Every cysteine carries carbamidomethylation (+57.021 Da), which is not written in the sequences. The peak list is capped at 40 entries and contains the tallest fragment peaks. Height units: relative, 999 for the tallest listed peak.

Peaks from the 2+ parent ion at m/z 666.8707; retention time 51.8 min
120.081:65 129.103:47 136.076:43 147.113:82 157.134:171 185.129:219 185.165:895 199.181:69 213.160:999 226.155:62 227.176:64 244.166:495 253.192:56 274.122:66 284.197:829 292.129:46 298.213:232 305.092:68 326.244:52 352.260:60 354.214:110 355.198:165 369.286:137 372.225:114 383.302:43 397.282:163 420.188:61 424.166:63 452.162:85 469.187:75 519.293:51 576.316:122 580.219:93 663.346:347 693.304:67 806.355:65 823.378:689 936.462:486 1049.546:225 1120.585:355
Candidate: VLALLCSGFQPK
Assignment confidence: 99%
Calculated monoisotopic mass: 1331.7271 Da | Precursor error: -0.2 ppm | Bond coverage: 10 of 11 | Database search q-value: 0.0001 | Residues the ladder does not order: V1-L2
Labelled peaks:
ion	m/z
y1	147.113
y2	244.166
y3	372.225
y4	519.293
y5	576.316
y6	663.346
y7	823.378
y8	936.462
y9	1049.546
y10	1120.585
b2	213.160
b3	284.197
b4	397.282
y1-18	129.103
y2-18	226.155
y3-18	354.214
y3-17	355.198
y7-17	806.355
a2	185.165
a4	369.286
int LA-28	157.134
int LA	185.129
int LL-28	199.181
int LL	227.176
int LC	274.122
int SGF	292.129
int LAL	298.213
int CSG	305.092
int SGFQ	420.188
int CSGF	452.162
Imm-F	120.081

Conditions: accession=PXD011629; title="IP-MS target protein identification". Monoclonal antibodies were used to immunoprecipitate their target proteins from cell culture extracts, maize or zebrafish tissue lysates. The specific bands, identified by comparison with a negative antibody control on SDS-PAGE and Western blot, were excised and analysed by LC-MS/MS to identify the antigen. Sample conditions: material: SDS-PAGE gel band of immunoprecipitate; treatment: immunoprecipitation with monoclonal antibody; extract: antibody pull-down, in-gel digest. The digest was prepared with trypsin. Fragmentation technique: HCD.